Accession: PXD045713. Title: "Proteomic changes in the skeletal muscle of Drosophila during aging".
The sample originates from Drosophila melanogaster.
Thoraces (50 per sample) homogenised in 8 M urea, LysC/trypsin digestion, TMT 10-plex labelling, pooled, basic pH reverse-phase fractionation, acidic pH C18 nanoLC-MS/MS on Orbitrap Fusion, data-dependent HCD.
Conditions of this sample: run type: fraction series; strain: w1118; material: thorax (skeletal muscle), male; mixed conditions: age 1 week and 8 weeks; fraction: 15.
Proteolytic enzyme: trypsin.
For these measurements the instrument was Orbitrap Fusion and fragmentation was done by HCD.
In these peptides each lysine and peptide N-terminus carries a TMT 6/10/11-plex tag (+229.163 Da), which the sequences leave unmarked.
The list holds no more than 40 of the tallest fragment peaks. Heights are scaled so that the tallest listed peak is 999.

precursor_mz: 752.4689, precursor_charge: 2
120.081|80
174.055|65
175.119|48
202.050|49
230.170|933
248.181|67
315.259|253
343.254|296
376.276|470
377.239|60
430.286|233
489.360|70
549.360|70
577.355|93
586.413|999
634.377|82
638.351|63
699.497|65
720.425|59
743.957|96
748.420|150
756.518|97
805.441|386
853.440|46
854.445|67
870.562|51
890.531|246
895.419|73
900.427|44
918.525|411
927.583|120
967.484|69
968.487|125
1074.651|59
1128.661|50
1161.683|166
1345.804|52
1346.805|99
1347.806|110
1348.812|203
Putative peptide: ISFGNGLPLK
Confidence in the match: firm
Mods: only the fixed ones
Explained intensity: 82%
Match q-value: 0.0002
Order not fixed by the main ion series: none
Peak labels: y1 at 376.276; y2 at 489.360; y3 at 586.413; y4 at 699.497; y5 at 756.518; y6 at 870.562; y7 at 927.583; y8 at 1074.651; y9 at 1161.683; b1 at 343.254; b2 at 430.286; b3 at 577.355; b4 at 634.377; b5 at 748.420; b6 at 805.441; b7 at 918.525; b9 at 1128.661; a1 at 315.259; a3 at 549.360; a5 at 720.425; a7 at 890.531; precursor-NH3++ at 743.957; imm F at 120.081; intact tag at 230.170